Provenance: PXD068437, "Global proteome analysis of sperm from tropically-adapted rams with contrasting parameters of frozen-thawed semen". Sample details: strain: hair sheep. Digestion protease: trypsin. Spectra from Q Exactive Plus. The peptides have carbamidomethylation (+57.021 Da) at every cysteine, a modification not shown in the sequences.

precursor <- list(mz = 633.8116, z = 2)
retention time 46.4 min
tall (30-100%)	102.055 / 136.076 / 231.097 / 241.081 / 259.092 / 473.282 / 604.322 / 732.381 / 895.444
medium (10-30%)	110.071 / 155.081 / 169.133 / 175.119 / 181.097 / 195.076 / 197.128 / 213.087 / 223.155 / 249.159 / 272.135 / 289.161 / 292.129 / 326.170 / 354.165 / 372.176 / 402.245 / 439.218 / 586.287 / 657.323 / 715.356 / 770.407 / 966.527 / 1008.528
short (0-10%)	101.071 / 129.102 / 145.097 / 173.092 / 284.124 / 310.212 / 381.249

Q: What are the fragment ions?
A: 101.071 -> imm(Q); 102.055 -> a1; 136.076 -> imm(Y); 175.119 -> y1; 231.097 -> a2; 241.081 -> b2-H2O; 259.092 -> b2; 272.135 -> y2-NH3; 289.161 -> y2; 292.129 -> int(YQ); 354.165 -> b3-H2O; 372.176 -> b3; 402.245 -> y3; 473.282 -> y4; 604.322 -> y5; 715.356 -> y6-NH3; 732.381 -> y6; 895.444 -> y7; 1008.528 -> y8

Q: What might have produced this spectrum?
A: EEIYQMALNR
Confidence in the match: confident, 99%